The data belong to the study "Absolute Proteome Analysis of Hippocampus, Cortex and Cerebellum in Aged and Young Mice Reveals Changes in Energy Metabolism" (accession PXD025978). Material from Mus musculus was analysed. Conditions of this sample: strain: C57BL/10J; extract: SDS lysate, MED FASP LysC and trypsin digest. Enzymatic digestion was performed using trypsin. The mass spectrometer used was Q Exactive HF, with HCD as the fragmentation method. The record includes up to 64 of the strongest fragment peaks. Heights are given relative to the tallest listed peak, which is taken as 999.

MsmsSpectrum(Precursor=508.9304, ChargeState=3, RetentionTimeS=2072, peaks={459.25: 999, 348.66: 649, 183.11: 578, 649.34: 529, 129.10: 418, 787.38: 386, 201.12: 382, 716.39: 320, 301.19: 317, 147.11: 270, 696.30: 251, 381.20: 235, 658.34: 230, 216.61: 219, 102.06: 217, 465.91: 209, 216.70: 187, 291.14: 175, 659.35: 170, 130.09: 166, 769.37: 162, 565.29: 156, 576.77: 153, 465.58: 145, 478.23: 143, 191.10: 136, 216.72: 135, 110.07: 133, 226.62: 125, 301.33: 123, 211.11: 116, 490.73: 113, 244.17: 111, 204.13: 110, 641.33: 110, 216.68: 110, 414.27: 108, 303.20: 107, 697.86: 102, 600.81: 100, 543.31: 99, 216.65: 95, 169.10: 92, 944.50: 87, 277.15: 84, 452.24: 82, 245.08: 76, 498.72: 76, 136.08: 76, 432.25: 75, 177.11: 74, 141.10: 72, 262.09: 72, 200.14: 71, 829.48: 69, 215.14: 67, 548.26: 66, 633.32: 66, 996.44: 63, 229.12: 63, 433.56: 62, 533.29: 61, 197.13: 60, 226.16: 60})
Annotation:
147.11: y1
303.20: y3
432.25: y4
716.39: y7
829.48: y8
944.50: y9
641.33: y12^2
381.20: b3
191.10: b3^2
452.24: b4
226.62: b4^2
291.14: b5^2
696.30: b6
348.66: b6^2
490.73: b9^2
129.10: y1-H2O
130.09: y1-NH3
102.06: imm. E
110.07: imm. H
Putative peptide: RSHAEDLGNLEGVK
Confidence: 0.99
PTMs: none; Chemical formula: C63H105N21O23; Theoretical neutral mass: 1523.7692 Da; Precursor error: +0.1 ppm; Matched intensity: 33%; Bond coverage: 10 of 13; Neutral mass: 1523.769 Da; Residues the ladder does not order: R1-S2, G8-N9, G12-V13